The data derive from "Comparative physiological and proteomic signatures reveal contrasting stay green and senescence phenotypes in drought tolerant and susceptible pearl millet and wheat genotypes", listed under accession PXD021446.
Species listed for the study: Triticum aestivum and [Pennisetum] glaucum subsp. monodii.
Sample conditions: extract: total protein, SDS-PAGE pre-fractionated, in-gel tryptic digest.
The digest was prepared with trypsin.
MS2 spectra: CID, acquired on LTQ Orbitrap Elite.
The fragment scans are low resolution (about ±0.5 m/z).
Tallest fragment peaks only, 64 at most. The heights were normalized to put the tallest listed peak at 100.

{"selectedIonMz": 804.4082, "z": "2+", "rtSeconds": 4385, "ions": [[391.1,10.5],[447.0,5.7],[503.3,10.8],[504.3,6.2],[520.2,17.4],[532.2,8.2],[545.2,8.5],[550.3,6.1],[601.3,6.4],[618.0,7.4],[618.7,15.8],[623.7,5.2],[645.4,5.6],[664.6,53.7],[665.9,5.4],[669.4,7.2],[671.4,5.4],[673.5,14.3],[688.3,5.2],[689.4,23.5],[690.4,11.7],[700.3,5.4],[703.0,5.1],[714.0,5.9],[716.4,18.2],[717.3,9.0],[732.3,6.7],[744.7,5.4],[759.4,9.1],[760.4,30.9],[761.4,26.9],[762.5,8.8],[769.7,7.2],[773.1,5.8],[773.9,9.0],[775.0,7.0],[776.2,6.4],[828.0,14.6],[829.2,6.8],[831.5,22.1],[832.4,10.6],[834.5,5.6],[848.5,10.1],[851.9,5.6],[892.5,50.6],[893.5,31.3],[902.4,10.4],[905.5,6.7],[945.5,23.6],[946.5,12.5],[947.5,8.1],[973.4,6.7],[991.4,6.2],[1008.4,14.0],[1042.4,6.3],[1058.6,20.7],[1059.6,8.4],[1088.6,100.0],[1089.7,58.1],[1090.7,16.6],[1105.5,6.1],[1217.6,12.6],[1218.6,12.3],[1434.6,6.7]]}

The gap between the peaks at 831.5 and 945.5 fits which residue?
The interval measures 114.0 and matches asparagine (N), residue mass 114.0.

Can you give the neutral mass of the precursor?
Applying (m/z − 1.00728) × 2 yields 1606.802 Da.

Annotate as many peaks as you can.
y5: 503.3
y7: 689.4
y8: 760.4
y9: 831.5
y10: 945.5
y11: 1058.6
b5: 550.3
b8: 848.5
b11: 1105.5
y6-NH3: 601.3
y7-H2O: 671.4
y14-H2O^2+: 716.4
b5-H2O: 532.2
b6-H2O: 645.4
b7-H2O: 759.4
b9-NH3: 902.4
b10-NH3: 973.4
y7 isotope: 690.4
y9 isotope: 832.4
y10 isotope: 946.5
y11 isotope: 1059.6

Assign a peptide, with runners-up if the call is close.
#1 GTEYVINAAADAGTVR (prob. 98%)

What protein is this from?
cinnamoyl-CoA reductase (LOC123112098, A0A3B6LMX0, Triticum aestivum), residues 123 to 138 (shared; other genes: 4).